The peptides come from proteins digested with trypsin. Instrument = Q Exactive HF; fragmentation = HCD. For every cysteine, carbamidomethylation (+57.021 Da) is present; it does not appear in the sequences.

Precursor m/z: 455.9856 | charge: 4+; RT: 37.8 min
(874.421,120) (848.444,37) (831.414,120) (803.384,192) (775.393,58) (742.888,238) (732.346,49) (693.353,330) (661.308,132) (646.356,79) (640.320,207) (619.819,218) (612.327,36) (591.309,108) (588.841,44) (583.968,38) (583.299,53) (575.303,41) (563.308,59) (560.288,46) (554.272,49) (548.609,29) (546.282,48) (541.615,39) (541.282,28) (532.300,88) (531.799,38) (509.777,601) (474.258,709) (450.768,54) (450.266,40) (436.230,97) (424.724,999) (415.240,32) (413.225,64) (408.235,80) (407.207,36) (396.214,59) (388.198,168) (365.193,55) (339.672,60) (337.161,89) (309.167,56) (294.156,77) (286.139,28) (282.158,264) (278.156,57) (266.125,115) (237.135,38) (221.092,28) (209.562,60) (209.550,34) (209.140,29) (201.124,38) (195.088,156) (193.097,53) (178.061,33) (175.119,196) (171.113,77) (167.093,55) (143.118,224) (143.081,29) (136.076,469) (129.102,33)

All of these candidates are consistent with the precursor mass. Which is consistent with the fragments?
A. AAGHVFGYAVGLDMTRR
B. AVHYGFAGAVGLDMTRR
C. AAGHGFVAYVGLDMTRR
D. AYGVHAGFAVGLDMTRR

A, sequence AAGHVFGYAVGLDMTRR. b and y ions matched to peaks: 23 for A, 13 for B, 17 for C and 12 for D.

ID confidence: very high
Annotation: immonium Y at 136.08, b2 at 143.08, int AV-CO at 143.12, int GH-CO at 167.09, int AV at 171.11, y1 at 175.12, int GY-CO at 193.10, int GH at 195.09, int HV-CO at 209.14, int GY at 221.09, int HV at 237.14, int AGH at 266.13, y4++ at 282.16, int GLD at 286.14, int GHV at 294.16, a4 at 309.17, b4 at 337.16, y5++ at 339.67, int AGHV at 365.19, y6++ at 396.21, a5 at 408.24, y3-NH3 at 415.24, y7++ at 424.72, b5 at 436.23, y8++ at 474.26, y9++ at 509.78, y14+++ at 541.28, y14+++ 13C at 541.62, y4-NH3 at 546.28, y15+++ at 560.29, y4 at 563.31, b6 at 583.30, y16+++ at 583.97, y10++ at 591.31, a7 at 612.33, y11++ at 619.82, b7 at 640.32, y5-NH3 at 661.31, y12++ at 693.35, y13++ at 742.89, a8 at 775.39, b8 at 803.38, y7-NH3 at 831.41, y7 at 848.44, b9 at 874.42